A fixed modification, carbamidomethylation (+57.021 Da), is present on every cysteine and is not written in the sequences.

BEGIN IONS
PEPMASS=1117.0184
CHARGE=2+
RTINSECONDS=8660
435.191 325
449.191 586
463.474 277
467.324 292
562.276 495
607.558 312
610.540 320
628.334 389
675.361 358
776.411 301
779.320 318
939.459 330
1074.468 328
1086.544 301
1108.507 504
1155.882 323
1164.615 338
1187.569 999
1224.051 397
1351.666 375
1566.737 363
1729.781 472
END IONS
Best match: QLFDYESYTFTYLLGCGR
How sure: 90%
Formula: C103H145N23O31S; Mass error: +1.1 ppm; Share of listed intensity explained: 54%; Cleavages seen: 8 of 17; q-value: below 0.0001; Taxon: Nematostella vectensis; Observed mass: 2232.022 Da
Interpreted peaks: {"y4+": 449.191, "y5+": 562.276, "y6+": 675.361, "b6-NH3+": 779.320, "y8+": 939.459, "y9+": 1086.544, "p-NH3++": 1108.507, "y10+": 1187.569, "y13+": 1566.737, "y14+": 1729.781}

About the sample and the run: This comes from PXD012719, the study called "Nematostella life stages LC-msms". Organism of origin: Nematostella vectensis. Digest: trypsin. Acquisition details: instrument Q Exactive, fragmentation HCD.